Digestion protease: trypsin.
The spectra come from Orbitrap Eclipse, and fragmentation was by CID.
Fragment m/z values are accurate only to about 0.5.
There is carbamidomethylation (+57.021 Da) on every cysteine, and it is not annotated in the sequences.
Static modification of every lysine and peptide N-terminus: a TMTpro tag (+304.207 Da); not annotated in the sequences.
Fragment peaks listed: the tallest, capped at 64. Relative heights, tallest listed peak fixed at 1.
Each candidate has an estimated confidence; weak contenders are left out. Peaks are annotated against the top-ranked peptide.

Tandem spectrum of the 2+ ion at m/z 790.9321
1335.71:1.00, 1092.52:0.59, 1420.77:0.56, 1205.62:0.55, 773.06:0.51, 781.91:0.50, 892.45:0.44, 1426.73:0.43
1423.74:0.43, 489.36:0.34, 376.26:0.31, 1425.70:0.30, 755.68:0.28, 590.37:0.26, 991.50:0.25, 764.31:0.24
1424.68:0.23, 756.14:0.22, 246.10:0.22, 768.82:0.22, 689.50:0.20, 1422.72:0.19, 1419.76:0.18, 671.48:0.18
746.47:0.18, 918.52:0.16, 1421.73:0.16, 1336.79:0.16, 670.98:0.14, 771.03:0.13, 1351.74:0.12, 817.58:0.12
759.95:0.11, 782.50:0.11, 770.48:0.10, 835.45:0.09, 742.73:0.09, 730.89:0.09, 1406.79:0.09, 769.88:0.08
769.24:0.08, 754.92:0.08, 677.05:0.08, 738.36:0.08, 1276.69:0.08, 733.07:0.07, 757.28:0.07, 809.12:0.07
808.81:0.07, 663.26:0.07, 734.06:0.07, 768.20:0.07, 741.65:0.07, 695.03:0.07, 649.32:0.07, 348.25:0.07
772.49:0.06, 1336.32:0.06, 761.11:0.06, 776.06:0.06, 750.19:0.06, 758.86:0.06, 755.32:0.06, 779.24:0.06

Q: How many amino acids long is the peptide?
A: The peptide is 13 residues long.

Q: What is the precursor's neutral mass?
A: Neutral mass = 2 × (m/z − 1.00728) = 1579.850 Da.

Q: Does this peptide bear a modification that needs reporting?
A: None.

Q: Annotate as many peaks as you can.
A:
m/z 1335.71: b11
m/z 1092.52: y11
m/z 1205.62: y12
m/z 781.91: p-18^2
m/z 892.45: y9
m/z 489.36: b2
m/z 376.26: b1
m/z 590.37: b3
m/z 991.50: y10
m/z 764.31: y7
m/z 246.10: y2
m/z 689.50: b4
m/z 671.48: b4-18
m/z 746.47: b5
m/z 918.52: b7
m/z 817.58: b6
m/z 835.45: y8
m/z 1406.79: b12
m/z 663.26: y6
m/z 348.25: a1

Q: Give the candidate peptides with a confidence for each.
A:
- AITVGATSNTDAR - 0.99

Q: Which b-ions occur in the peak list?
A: b1, b2, b3, b4, b5, b6, b7, b11 and b12.

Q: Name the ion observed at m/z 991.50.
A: The signal at m/z 991.50 is annotated y10: the last 10 residues (VGATSNTDAR), charge 1+.

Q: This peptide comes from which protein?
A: Alkaline serine exoprotease A (KY5_1576, A0A291Q560), residues 302 to 314.

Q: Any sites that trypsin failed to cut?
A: Count: 0.